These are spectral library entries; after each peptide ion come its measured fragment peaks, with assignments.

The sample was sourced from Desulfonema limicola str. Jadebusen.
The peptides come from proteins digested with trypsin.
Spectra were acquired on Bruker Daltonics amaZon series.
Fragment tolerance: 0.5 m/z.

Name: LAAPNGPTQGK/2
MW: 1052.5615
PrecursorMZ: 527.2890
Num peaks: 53
130.63 2
157.09 3 a2
185.08 9 b2
203.91 3
211.02 10
254.65 2
256.08 17 b3
314.40 1
342.81 2
353.61 2
391.81 2
399.75 78 y8^2+
411.41 4
412.21 3
416.01 1
426.17 2
435.37 100 y9^2+
444.41 2
445.21 2
450.21 2 b5-NH3
455.29 1
467.44 2 b5
471.41 2
491.41 1
508.43 7
517.90 4
518.86 15
519.93 2
520.40 2
524.45 5 b6
544.77 1
557.21 2
558.41 2
565.01 4
568.62 2
575.41 2
587.49 9 y6
609.41 2
666.41 1
701.37 4 y7
780.51 5 y8-H2O
798.53 36 y8
821.81 2
850.53 5 b9
851.64 3 b9 isotope
853.03 3
869.43 8 y9
905.61 2
908.63 2
940.63 3 y10
1021.19 1
1565.80 2
1640.02 2
Assignment confidence: confident, 99%

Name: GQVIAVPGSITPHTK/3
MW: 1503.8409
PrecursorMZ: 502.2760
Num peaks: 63
128.85 3
146.87 5
156.21 4
169.10 7 b2-NH3
176.21 4
185.98 36 b2
217.01 4
251.01 9
274.20 4
285.01 26 b3
311.21 5
398.28 11 b4
404.41 7
409.79 14
421.48 4
433.81 6
440.81 6
469.36 13 y9^2+ or b5
472.81 8
480.81 4
482.24 7 y4
484.16 4
484.81 4
486.10 4
490.87 14
492.87 24
494.77 19
497.02 69
509.27 5
512.73 6
518.75 33 y10^2+
529.48 5
545.25 5
546.25 5
551.36 5 b6-NH3
554.40 31 y11^2+
554.93 21
558.59 5
560.21 5
565.48 99
577.21 7
596.21 4
602.12 6
608.61 6
610.96 100 y12^2+
611.42 97
617.22 5
630.28 8
638.81 4
651.43 5
651.96 6
660.52 74 y13^2+
661.03 92
673.03 5
716.82 6
767.32 7
820.57 15
855.60 5
857.43 9
890.81 4
933.82 6
937.83 4
1263.81 4
Assignment confidence: confident, 99%

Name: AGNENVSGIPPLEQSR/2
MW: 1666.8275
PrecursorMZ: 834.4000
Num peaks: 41
234.24 2
262.19 1 y2
390.25 2 y3
488.30 1
519.41 6 y4
559.42 2
568.38 2 b6-NH3
585.36 1 b6
615.81 1
653.61 2
655.34 2 b7-NH3
672.30 1
678.41 2
679.21 1
693.47 1
711.44 1
713.42 1
729.57 3
731.89 3
732.56 2
733.03 1
788.41 1
790.36 3
807.47 5
808.48 14 y7-H2O
816.82 2
824.56 23 b9-H2O
826.53 100 y7
860.01 1
939.78 1
981.61 1
996.72 2
1083.60 3 y10
1084.53 1 y10 isotope
1085.81 3
1149.71 2 b12
1150.73 1 b12 isotope
1664.96 2
1667.89 2
1994.17 2
2262.23 1
Assignment confidence: confident, 99%

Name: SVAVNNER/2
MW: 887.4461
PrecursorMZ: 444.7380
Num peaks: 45
159.04 48 a2
175.20 2
187.00 58 b2
227.04 4
251.07 1
258.09 13 b3
260.14 2
304.10 2
312.20 1
328.03 1
329.22 10 a4
339.29 1
342.01 1
351.73 42 y6^2+
357.25 22 b4
371.11 1
385.81 2
388.31 2
388.67 1
392.61 2
393.21 2
399.41 2
401.56 4 y7^2+
418.33 3 y3
430.91 1
435.40 2
436.12 33 parent-H2O^2+
454.23 1
459.61 2
472.41 1
532.33 45 y4
585.54 2
596.41 1
616.38 1
618.21 1
631.38 27 y5
639.30 2
673.44 2
674.51 3
702.49 100 y6
742.61 3
801.29 1
813.41 1
816.61 2
853.67 14
Assignment confidence: confident, 99%

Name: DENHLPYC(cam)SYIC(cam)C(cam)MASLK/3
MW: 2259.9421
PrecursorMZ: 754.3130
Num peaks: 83
322.34 8
347.28 16 y3
353.01 5
419.59 5
435.26 8 b7^2+ or y7^2+
485.32 26
491.81 4 y8^2+
515.76 9
533.21 3
549.33 4 y5
559.72 3
569.41 5
616.88 4 y10^2+
622.07 8
626.81 5
631.18 6
631.79 12
637.41 3
638.02 10
640.36 6 b10^2+
640.83 16
648.45 40
660.51 4
668.21 3
671.42 3
673.26 5 y16^3+
682.12 33
688.26 11
696.84 21 y11^2+ or b11^2+
697.26 8
709.46 8 y6
712.80 3
720.46 6
727.13 40
728.81 6
733.01 5
735.30 13
740.76 9
742.21 11
745.24 9
747.61 100
776.82 17 b12^2+
788.08 13
796.95 48
806.43 41
815.22 6
827.41 11
839.95 4
856.94 5 b13^2+
862.81 4
868.01 4
869.48 19 y7 or b7
871.44 9
877.64 33
887.24 51
912.41 4
922.29 10 b14^2+
948.11 18
960.21 8
982.67 8 y8
1001.41 27
1001.86 8 b16^2+
1023.81 3
1024.67 3
1050.61 3
1058.48 8
1131.61 3
1137.81 7
1144.62 4
1150.59 8
1233.61 4
1244.72 3
1382.24 25
1434.89 38
1538.78 22
1610.88 64
1720.21 4
1914.76 76 b15
1936.86 52
2084.11 26
2097.02 11
2114.85 14 b17
2372.61 4
Assignment confidence: confident, 99%

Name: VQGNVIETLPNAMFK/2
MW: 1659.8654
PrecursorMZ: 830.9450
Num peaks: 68
382.24 7 b4-NH3
425.44 6 y3
436.27 6
450.35 6
452.41 8 y8-H2O^2+
498.35 12 b5
561.41 4
577.47 7
584.41 6
594.35 11 b6-NH3
610.22 7 y5
611.48 18 b6
637.61 5
681.81 7
696.34 15
707.48 97 y6
723.44 11 b7-NH3
757.83 10
762.41 5
768.01 5
775.45 7
781.82 4 y14^2+
820.65 14 y7
824.41 13 b8-NH3
827.01 5
857.70 5
860.25 10
886.66 5
888.59 6
894.96 9
905.82 5
919.30 4
919.62 4
920.83 6
921.66 48 y8
932.53 13
936.49 38 b9-H2O
938.58 16
940.41 4
947.01 8
954.58 41 b9
978.21 8
1026.61 7
1031.01 5
1050.66 34 y9
1051.65 17
1115.21 4
1140.82 8
1163.66 44 y10
1170.81 5
1263.81 6
1285.81 11
1287.81 4
1302.83 7
1367.61 11 b13
1370.01 6
1377.01 4 y12
1401.41 5
1433.85 6
1434.21 9 y13
1434.62 5
1527.01 4
1625.42 4
1628.11 6
1642.97 100
1749.81 6
2231.02 5
3028.44 9
Assignment confidence: confident, 99%